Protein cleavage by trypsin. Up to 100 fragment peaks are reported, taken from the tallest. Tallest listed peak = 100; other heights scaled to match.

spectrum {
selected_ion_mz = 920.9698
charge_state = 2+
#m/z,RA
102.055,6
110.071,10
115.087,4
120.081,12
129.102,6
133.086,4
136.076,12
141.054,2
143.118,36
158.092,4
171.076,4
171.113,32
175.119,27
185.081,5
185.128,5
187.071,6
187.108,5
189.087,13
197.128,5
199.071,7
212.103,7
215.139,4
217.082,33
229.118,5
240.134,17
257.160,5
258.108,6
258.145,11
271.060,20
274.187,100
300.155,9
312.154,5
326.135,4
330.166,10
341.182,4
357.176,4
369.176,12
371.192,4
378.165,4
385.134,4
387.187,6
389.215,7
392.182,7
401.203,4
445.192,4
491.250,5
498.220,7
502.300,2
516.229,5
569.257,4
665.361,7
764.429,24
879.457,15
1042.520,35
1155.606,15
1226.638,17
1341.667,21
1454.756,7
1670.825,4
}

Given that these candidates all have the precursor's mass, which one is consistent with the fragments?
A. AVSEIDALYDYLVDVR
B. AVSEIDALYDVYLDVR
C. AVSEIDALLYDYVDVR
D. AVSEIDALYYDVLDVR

The answer is B.

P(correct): 99%
Assignments: 102.055 -> imm. E, 136.076 -> imm. Y, 143.118 -> a2, 158.092 -> y1-NH3, 171.113 -> b2, 175.119 -> y1, 185.128 -> internal-AL, 187.071 -> internal-DA, 187.108 -> internal-VS, 189.087 -> internal-SE-CO, 199.071 -> internal-SE-H2O, 217.082 -> internal-SE, 229.118 -> internal-ID, 240.134 -> b3-H2O, 257.160 -> y2-NH3, 258.145 -> b3, 274.187 -> y2, 300.155 -> internal-IDA, 312.154 -> internal-SEI-H2O, 330.166 -> internal-SEI, 369.176 -> b4-H2O, 378.165 -> internal-YDV, 387.187 -> b4, 389.215 -> y3, 392.182 -> internal-LYD, 445.192 -> internal-SEID, 491.250 -> internal-LYDV, 502.300 -> y4, 665.361 -> y5, 764.429 -> y6, 879.457 -> y7, 1042.520 -> y8, 1155.606 -> y9, 1226.638 -> y10, 1341.667 -> y11, 1454.756 -> y12, 1670.825 -> y14